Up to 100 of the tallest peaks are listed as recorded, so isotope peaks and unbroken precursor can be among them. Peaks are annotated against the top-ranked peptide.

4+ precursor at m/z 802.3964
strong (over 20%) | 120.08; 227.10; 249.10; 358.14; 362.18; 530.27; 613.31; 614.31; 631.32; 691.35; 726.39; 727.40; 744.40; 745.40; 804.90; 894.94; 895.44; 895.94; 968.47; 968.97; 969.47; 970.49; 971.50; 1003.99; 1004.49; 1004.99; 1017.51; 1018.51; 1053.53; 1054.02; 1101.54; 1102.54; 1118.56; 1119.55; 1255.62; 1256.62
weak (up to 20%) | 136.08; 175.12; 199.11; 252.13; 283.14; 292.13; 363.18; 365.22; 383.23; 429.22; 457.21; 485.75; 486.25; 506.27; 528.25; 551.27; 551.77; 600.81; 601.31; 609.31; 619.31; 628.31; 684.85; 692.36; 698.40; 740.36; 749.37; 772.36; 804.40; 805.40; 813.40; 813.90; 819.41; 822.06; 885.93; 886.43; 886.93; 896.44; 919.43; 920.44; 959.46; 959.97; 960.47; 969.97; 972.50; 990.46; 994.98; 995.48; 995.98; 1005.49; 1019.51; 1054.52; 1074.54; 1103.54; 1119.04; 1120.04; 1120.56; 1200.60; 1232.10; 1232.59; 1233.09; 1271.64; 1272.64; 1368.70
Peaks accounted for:
y1: 175.12
y4: 506.27
y6: 691.35
y7: 819.41
y9: 1017.51
y10: 1118.56
y11: 1255.62
y11²⁺: 628.31
y12: 1368.70
y12²⁺: 684.85
y13²⁺: 749.37
y14²⁺: 813.40
y15²⁺: 894.94
y16²⁺: 968.47
y17²⁺: 1003.99
y18²⁺: 1053.53
y19²⁺: 1119.04
y21²⁺: 1232.10
b2: 249.10
b3: 362.18
b5: 530.27
b6: 631.32
b7: 744.40
b9: 970.49
b9²⁺: 485.75
b10: 1101.54
b10²⁺: 551.27
b11: 1200.60
b11²⁺: 600.81
b12: 1271.64
y11-H2O²⁺: 619.31
y13-H2O²⁺: 740.36
y14-H2O²⁺: 804.40
y14-NH3²⁺: 804.90
y15-H2O²⁺: 885.93
y16-H2O²⁺: 959.46
y17-H2O²⁺: 994.98
b6-H2O: 613.31
b7-H2O: 726.39
int TP: 199.11
int PE: 227.10
int YQ: 292.13
int PEM: 358.14
int LPAT: 383.23
int PEMV: 457.21
int PEMVA: 528.25
Imm-F: 120.08
Imm-Y: 136.08
b3 iso1: 363.18
b9²⁺ iso1: 486.25
b10²⁺ iso1: 551.77
b11²⁺ iso1: 601.31
b6-H2O iso1: 614.31
y6 iso1: 692.36
b7-H2O iso1: 727.40
b7 iso1: 745.40
y14-NH3²⁺ iso1: 805.40
y14²⁺ iso1: 813.90
y15-H2O²⁺ iso1: 886.43
y15-H2O²⁺ iso2: 886.93
y15²⁺ iso1: 895.44
y15²⁺ iso2: 895.94
y15²⁺ iso3: 896.44
y16-H2O²⁺ iso1: 959.97
y16-H2O²⁺ iso2: 960.47
y16²⁺ iso1: 968.97
y16²⁺ iso2: 969.47
y16²⁺ iso3: 969.97
b9 iso1: 971.50
b9 iso2: 972.50
y17-H2O²⁺ iso1: 995.48
y17-H2O²⁺ iso2: 995.98
y17²⁺ iso1: 1004.49
y17²⁺ iso2: 1004.99
y17²⁺ iso3: 1005.49
y9 iso1: 1018.51
y9 iso2: 1019.51
y18²⁺ iso1: 1054.02
y18²⁺ iso2: 1054.52
b10 iso1: 1102.54
b10 iso2: 1103.54
y10 iso1: 1119.55
y10 iso2: 1120.56
y21²⁺ iso1: 1232.59
y21²⁺ iso2: 1233.09
y11 iso1: 1256.62
b12 iso1: 1272.64
Interpretation: (-17.03)-QHLPATLPEMVAFYQELHTPTQGQTMVR
Confidence in the match: 99%
Mods: cyclisation to pyroglutamate on the N-terminus; Calculated mass: 3205.5689 Da; Share of listed intensity explained: 94%; Backbone bonds with an ion: 20 of 27; Protein: UNC5C-like protein (UNC5CL, Q8IV45); Location: 67-94; Observed mass: 3205.556 Da

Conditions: The sample was sourced from Homo sapiens. Protein digestion was performed with trypsin. For these spectra the fragmentation method was HCD.